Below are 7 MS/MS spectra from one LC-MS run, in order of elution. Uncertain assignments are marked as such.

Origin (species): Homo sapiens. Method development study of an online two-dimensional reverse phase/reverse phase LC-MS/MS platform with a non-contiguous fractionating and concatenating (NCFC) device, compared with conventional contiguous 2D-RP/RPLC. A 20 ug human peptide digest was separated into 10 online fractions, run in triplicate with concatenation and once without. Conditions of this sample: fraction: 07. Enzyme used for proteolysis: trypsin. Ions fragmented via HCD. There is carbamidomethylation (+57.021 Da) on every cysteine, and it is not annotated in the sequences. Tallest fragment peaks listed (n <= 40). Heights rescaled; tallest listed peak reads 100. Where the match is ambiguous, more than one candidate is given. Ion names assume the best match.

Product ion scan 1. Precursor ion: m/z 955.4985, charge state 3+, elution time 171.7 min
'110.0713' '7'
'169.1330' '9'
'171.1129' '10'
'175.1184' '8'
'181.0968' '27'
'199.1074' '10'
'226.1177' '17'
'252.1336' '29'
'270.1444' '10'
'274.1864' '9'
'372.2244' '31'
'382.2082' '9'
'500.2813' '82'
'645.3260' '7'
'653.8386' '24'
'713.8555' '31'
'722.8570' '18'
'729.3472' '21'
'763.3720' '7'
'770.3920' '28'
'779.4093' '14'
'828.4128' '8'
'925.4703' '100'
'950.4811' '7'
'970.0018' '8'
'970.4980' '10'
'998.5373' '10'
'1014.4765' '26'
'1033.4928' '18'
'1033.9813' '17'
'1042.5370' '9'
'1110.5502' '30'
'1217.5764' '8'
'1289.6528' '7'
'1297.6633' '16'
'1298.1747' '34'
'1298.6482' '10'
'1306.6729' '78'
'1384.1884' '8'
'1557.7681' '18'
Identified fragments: y(9)+ 925.4703, y(4)+ 500.2813, y(13)+ 1306.6729, y(26)++ isotope 1298.1747, b(15)-H2O++ 713.8555, y(11)+ 1110.5502, b(3)-H2O+ 252.1336, b(16)-H2O++ 770.3920, b(2)-H2O+ 181.0968, y(13)++ 653.8386, y(7)+ 729.3472, b(15)++ 722.8570, int QP 226.1177, y(26)++ 1297.6633, b(16)++ 779.4093, b(20)++ isotope 970.4980, a(2)+ 171.1129, b(3)+ 270.1444, b(2)+ 199.1074, y(2)+ 274.1864, int PVGQ 382.2082, y(1)+ 175.1184, b(20)++ 970.0018, y(8)+ 828.4128, y(13)-NH3+ 1289.6528, imm. H 110.0713, y(13)-NH3++ 645.3260, b(8)-H2O+ 763.3720
Best hit: PTAPNAQTPSHLGATLPVGQPVGGDPEVR via the M+1 peak
Estimated probability: 90%
PTMs: none
Monoisotopic mass: 2862.4624 Da
Protein match: SHC-transforming protein 1 (SHC1, P29353)

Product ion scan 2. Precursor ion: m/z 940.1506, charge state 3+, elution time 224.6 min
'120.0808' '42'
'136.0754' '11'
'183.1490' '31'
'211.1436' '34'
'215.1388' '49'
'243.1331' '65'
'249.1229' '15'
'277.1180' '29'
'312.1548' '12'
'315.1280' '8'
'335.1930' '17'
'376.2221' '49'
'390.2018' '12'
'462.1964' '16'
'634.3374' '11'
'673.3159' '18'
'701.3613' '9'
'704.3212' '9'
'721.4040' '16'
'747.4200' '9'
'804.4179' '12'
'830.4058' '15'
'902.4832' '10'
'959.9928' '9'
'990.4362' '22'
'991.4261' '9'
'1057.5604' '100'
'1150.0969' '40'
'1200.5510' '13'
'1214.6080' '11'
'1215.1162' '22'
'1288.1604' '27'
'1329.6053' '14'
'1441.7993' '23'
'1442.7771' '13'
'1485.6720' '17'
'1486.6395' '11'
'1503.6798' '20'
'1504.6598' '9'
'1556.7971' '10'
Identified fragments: y(19)++ 1057.5604, b(2)+ 243.1331, a(2)+ 215.1388, imm. F 120.0808, y(21)++ 1150.0969, int EF 277.1180, y(23)++ 1288.1604, y(13)+ 1441.7993, y(22)++ isotope 1215.1162, int PVDFVD 673.3159, y(3)+ 335.1930, int FEGQ 462.1964, y(13)++ 721.4040, int EF-CO 249.1229, b(3)+ 390.2018, int PVD 312.1548, y(22)++ 1214.6080, y(6)+ 634.3374, b(6)+ 704.3212, y(7)+ 747.4200, int EGQ 315.1280
Best hit: IEFEGQPVDFVDPNKQNLIAEVSTK via the M+1 peak
Estimated probability: 90%
PTMs: none
Monoisotopic mass: 2816.4232 Da
Protein match: Carbamoyl-phosphate synthase [ammonia], mitochondrial (CPS1, P31327)

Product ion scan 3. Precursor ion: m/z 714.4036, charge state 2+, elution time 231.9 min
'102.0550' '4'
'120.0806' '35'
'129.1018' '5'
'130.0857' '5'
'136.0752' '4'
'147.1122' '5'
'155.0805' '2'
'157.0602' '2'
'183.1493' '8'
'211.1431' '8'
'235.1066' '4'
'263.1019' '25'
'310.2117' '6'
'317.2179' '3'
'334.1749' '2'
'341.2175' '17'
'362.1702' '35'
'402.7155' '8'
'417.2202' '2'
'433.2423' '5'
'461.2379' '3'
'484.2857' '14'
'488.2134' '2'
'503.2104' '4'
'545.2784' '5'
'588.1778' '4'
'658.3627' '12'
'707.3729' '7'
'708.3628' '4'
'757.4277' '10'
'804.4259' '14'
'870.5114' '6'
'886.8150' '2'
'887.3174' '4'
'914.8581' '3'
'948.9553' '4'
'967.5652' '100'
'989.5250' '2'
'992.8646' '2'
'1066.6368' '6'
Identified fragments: y(9)+ 967.5652, b(3)+ 362.1702, imm. F 120.0806, b(2)+ 263.1019, int VLQ 341.2175, y(9)++ 484.2857, y(6)+ 658.3627, y(7)+ 757.4277, int PL 211.1431, int PL-CO 183.1493, y(10)+ 1066.6368, int VPL 310.2117, y(8)+ 870.5114, y(5)+ 545.2784, a(4)+ 433.2423, a(2)+ 235.1066, b(4)+ 461.2379, y(4)+ 417.2202, a(3)+ 334.1749
Best hit: FDVVPLVLQANGR
Estimated probability: 99%
PTMs: none
Monoisotopic mass: 1426.7932 Da
Error: -0.4 ppm
Protein match: Nitric oxide synthase, inducible (NOS2, P35228)

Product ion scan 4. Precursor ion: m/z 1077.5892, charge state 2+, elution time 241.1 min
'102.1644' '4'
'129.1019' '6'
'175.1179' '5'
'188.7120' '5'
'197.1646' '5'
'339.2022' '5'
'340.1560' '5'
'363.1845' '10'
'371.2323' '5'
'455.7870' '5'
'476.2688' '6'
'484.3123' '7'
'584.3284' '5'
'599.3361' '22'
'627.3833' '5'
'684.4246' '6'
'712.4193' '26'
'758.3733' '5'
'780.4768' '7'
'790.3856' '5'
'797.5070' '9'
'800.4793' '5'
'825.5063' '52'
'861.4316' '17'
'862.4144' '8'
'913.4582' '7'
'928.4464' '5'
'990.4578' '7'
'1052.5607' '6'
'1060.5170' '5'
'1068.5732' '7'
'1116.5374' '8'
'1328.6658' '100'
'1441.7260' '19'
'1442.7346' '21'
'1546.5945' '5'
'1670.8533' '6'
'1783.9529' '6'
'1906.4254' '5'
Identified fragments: y(12)+ 1328.6658, b(7)+ 825.5063, b(6)+ 712.4193, b(5)+ 599.3361, y(13)+ isotope 1442.7346, y(13)+ 1441.7260, y(8)+ 861.4316, y(3)+ 363.1845, a(7)+ 797.5070, b(4)+ 484.3123, y(9)+ 990.4578, prec-NH3++ 1068.5732, y(1)-H2O+ 129.1019, a(6)+ 684.4246, y(4)+ 476.2688, y(7)+ 790.3856, int PLQ 339.2022, b(3)+ 371.2323
Best hit: KLELDILPLQEANAELSEK via the M+1 peak
Estimated probability: 90%
PTMs: none
Monoisotopic mass: 2152.1627 Da
Protein match: Nucleoprotein TPR (TPR, P12270)

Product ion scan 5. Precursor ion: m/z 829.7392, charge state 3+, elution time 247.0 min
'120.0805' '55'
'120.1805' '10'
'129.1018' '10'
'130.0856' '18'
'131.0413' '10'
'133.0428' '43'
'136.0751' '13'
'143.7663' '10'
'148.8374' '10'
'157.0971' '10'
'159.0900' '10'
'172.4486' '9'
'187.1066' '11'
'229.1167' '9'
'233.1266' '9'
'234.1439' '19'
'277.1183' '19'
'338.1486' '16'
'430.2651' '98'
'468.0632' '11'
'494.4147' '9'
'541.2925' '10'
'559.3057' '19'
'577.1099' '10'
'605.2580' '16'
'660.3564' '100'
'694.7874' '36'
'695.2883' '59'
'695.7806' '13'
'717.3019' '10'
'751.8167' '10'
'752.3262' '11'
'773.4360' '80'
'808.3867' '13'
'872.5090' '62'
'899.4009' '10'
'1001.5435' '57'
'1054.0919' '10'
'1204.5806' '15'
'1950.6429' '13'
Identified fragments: y(6)+ 660.3564, y(4)+ 430.2651, y(7)+ 773.4360, y(8)+ 872.5090, y(9)+ 1001.5435, imm. F 120.0805, imm. C(cam) 133.0428, int EF 277.1183, y(5)+ 559.3057, y(2)+ 234.1439, y(1)-NH3+ 130.0856, b(5)+ 605.2580, int VS 187.1066, b(6)+ 752.3262, y(5)-H2O+ 541.2925, y(1)-H2O+ 129.1018, b(7)+ 899.4009, int VE 229.1167
Best hit: TTCLEFFSNATDVEVLTEPVSK
Estimated probability: 90%
PTMs: only the fixed ones
Monoisotopic mass: 2486.1887 Da
Error: +2.9 ppm
Protein match: Thymidine kinase 2, mitochondrial (TK2, O00142)

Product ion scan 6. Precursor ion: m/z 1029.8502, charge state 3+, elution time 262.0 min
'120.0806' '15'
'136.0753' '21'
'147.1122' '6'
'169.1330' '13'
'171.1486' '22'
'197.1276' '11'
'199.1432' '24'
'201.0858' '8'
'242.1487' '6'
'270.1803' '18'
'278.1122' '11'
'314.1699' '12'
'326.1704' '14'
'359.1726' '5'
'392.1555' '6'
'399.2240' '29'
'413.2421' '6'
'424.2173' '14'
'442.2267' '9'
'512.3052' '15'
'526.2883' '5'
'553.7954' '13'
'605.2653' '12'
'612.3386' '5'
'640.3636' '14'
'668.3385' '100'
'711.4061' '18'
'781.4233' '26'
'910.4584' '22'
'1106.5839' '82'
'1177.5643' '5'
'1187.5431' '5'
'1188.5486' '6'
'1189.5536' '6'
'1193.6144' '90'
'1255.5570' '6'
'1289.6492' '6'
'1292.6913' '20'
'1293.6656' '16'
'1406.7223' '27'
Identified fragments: y(6)+ 668.3385, y(11)+ 1193.6144, y(10)+ 1106.5839, b(4)+ 399.2240, y(13)+ 1406.7223, y(7)+ 781.4233, b(2)+ 199.1432, y(8)+ 910.4584, a(2)+ 171.1486, imm. Y 136.0753, y(12)+ 1292.6913, b(3)+ 270.1803, b(7)+ 711.4061, imm. F 120.0806, b(5)+ 512.3052, y(4)+ 424.2173, int PVE 326.1704, b(6)+ 640.3636, y(10)++ 553.7954, int PV-CO 169.1330, int AEL 314.1699, int NY 278.1122, int PV 197.1276, int AELQ 442.2267, int AE 201.0858, int LQ 242.1487, b(12)+ 1289.6492, y(1)+ 147.1122, int NNY 392.1555, int PFGG 359.1726
Best hit: VVAELQAGTCFINNYNVSPVELPFGGYK via the M+1 peak
Estimated probability: 90%
PTMs: only the fixed ones
Monoisotopic mass: 3085.5219 Da
Protein match: 4-trimethylaminobutyraldehyde dehydrogenase (ALDH9A1, P49189)

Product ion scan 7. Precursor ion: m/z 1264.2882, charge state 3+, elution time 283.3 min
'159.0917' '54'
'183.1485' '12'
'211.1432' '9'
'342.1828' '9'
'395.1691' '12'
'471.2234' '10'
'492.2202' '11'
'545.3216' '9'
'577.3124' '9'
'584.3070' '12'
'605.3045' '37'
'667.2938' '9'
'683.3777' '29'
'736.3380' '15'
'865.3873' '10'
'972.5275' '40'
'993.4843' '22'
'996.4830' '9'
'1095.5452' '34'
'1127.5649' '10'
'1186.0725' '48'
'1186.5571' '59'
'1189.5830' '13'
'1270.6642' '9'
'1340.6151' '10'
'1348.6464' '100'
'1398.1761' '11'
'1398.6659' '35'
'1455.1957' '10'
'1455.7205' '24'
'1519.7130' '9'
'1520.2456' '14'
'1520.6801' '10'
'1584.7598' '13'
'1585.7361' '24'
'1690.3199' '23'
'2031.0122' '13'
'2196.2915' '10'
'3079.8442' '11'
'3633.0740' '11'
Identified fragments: y(26)++ 1348.6464, imm. W 159.0917, y(23)++ 1186.0725, y(9)+ 972.5275, b(5)-H2O+ 605.3045, y(27)++ isotope 1398.6659, b(9)+ 1095.5452, int PLMELV 683.3777, b(6)-H2O+ 736.3380, y(30)++ 1584.7598, b(3)-H2O+ 395.1691, int PLMEL 584.3070, int PL-CO 183.1485, y(27)++ 1398.1761, b(4)-H2O+ 492.2202, b(7)-H2O+ 865.3873, int PLME 471.2234, int PLDPEN(deam) 667.2938, int PL 211.1432, b(8)+ 996.4830, int PLM 342.1828, y(5)+ 545.3216
Best hit: EPWPLMELVPLDPEN(deam)GQTSGEEAGLQPSKDEGVLK
Estimated probability: 50%
Lower-ranked matches: EPWPLMELVPLDPENGQ(deam)TSGEEAGLQPSKDEGVLK (confidence 5%); EPWPLMELVPLDPENGQTSGEEAGLQ(deam)PSKDEGVLK (confidence 5%); something else (confidence 40%)